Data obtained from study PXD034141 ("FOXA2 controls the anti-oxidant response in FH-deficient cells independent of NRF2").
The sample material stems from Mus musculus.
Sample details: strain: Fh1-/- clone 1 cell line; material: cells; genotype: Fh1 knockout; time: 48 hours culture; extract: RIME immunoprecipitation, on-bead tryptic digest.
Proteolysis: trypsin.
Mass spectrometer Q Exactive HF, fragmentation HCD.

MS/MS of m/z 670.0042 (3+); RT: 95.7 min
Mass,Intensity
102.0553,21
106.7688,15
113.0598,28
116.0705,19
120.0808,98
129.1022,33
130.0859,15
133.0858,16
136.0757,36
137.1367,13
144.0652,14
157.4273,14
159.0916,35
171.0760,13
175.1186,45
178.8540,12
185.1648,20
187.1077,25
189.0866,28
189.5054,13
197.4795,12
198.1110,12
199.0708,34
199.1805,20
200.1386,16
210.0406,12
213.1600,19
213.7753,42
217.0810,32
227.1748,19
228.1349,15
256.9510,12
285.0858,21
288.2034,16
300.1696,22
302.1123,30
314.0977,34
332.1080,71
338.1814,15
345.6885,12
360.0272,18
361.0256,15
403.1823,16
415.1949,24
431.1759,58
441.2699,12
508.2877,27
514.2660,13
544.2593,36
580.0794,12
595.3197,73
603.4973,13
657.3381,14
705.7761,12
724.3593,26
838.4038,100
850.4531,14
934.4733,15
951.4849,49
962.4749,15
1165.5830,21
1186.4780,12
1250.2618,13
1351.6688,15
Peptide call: DTDVIIWDVINESGLYR (prob. 99%)
Modified residues: none
Formula: C90H138N22O30
Precursor error: -2.1 ppm
Protein match: WD repeat-containing protein 3 (Wdr3, Q8BHB4)
Species: Mus musculus
Measured neutral mass: 2006.991 Da
Residues the ladder does not order: D1-T2, D8-V9, G14-L15
Interpreted peaks:
  102.0553 imm E
  136.0757 imm Y
  159.0916 imm W
  175.1186 y1
  185.1648 VI-CO internal
  189.0866 a2
  199.0708 b2-H2O
  199.1805 II-CO internal
  200.1386 IN-CO internal
  213.1600 VI internal
  217.0810 b2
  227.1748 II internal
  228.1349 IN internal
  300.1696 IW internal
  302.1123 WD internal
  314.0977 b3-H2O
  332.1080 b3
  338.1814 y2
  403.1823 a4
  415.1949 IWD internal
  431.1759 b4
  441.2699 DVII internal
  508.2877 y4
  514.2660 IWDV internal
  544.2593 b5
  595.3197 y5
  657.3381 b6
  724.3593 y6
  838.4038 y7
  951.4849 y8
  1165.5830 y10
  1351.6688 y11